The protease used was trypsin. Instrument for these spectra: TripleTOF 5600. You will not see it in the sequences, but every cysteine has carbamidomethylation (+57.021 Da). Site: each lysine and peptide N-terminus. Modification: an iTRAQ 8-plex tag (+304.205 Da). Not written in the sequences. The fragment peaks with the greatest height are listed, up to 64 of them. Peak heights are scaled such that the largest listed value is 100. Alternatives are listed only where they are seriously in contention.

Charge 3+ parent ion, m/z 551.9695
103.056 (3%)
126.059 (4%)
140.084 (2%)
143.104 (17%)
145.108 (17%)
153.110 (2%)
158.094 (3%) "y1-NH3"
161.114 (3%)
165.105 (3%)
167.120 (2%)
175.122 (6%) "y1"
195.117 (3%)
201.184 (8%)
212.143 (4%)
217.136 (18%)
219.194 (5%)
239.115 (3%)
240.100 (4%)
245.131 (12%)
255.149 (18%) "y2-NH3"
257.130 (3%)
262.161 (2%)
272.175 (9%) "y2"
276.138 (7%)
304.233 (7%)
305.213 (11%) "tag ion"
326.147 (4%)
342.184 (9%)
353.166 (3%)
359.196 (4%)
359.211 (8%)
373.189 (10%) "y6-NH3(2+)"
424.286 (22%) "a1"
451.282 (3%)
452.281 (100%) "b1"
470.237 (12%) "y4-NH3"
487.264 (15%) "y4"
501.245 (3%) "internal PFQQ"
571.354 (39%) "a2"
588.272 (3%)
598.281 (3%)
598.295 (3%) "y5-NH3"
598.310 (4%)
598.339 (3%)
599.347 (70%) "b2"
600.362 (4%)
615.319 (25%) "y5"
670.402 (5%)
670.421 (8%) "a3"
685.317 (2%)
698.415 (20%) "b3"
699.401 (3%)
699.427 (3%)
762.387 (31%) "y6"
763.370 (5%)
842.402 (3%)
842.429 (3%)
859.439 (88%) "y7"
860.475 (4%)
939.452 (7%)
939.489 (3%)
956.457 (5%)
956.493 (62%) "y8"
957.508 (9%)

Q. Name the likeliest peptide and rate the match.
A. FFVPPFQQSPR
Conf.: very strong, 99%
Other possibilities: -

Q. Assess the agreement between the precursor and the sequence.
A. The error is -6.9 ppm, given a calculated m/z of 551.9733.

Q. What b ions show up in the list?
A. b1, b2 and b3.

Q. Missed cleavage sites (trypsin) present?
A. Zero.

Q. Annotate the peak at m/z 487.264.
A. That's y4 at m/z 487.264, in other words the last 4 residues (QSPR), charge 1+.